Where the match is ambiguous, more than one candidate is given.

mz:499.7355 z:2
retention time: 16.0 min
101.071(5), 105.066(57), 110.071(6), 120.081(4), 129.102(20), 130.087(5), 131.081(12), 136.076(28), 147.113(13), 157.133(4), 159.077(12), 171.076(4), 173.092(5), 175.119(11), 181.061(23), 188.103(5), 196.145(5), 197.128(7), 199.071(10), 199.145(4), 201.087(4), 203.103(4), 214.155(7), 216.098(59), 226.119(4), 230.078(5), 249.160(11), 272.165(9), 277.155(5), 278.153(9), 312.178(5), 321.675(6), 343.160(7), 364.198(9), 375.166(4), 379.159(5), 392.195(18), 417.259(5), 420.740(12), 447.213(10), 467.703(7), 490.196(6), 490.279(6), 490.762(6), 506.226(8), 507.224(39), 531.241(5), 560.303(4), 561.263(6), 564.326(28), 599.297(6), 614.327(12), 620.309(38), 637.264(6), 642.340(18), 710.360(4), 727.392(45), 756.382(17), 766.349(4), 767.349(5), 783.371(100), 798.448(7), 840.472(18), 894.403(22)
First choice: SQYIDNMK
Conf.: 99%
Formula: C42H67N11O15S; Monoisotopic mass: 997.4539 Da; Mass error: +2.6 ppm; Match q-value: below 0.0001; Measured neutral mass: 997.456 Da; Stretches of unproven order: S1-Q2
Annotation: 101.071 imm. Q, 129.102 y1-18, 130.087 y1-17, 136.076 imm. Y, 147.113 y1, 188.103 a2, 199.071 b2-17, 216.098 b2, 230.078 int(DN), 249.160 int(YI-28), 277.155 int(YI), 278.153 y2, 343.160 int(IDN), 375.166 y3-17, 379.159 b3, 392.195 y3, 447.213 y7-18^2, 490.196 y4-17, 506.226 int(YIDN), 507.224 y4, 620.309 y5, 766.349 y6-17, 783.371 y6, 894.403 y7-17

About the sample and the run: Species in the dataset: Cellulophaga lytica and Pseudosulfitobacter pseudonitzschiae. Sample conditions: material: cells from agar colonies; medium: RMAR agar (1.2% agar). Digestion enzyme: trypsin. Fragmentation by HCD; spectra measured on Orbitrap Exploris 480.